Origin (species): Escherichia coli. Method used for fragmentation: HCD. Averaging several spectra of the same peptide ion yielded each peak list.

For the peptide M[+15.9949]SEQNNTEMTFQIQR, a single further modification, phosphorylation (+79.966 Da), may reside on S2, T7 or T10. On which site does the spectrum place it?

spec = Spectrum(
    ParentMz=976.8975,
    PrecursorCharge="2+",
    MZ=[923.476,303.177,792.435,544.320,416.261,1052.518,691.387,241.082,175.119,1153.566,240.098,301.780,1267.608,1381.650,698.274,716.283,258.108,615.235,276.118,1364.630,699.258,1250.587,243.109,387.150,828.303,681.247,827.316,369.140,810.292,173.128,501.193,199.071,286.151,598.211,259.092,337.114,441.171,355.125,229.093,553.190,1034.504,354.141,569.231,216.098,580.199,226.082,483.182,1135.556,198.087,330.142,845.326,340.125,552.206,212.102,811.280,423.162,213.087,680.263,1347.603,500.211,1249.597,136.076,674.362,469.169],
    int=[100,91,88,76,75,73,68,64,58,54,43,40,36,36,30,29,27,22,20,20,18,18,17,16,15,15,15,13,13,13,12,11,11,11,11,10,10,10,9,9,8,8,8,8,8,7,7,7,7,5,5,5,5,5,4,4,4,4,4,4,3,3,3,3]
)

The ions y9 at 1153.566, y10 at 1267.608 and y11 at 1381.650 fit S2 and not T7. A modification at S2 accounts for y6 at 792.435, y7 at 923.476 and y8 at 1052.518, whereas one at T10 does not. Modification site S2, peptide M[+15.9949]S[+79.9663]EQNNTEMTFQIQR.

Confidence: 0.99
Fragment assignments: y7 (923.476), y2 (303.177), y6 (792.435), y4 (544.320), y3 (416.261), y8 (1052.518), y5 (691.387), y1 (175.119), y9 (1153.566), int. EQ-H2O (240.098), y10 (1267.608), y11 (1381.650), int. EQ (258.108), y11-NH3 (1364.630), y10-NH3 (1250.587), int. QN (243.109), y2-NH3 (286.151), int. NN (229.093), y8-H2O (1034.504), int. NT (216.098), y9-H2O (1135.556), int. NT-H2O (198.087), int. NNT (330.142), y10-H2O (1249.597), y5-NH3 (674.362)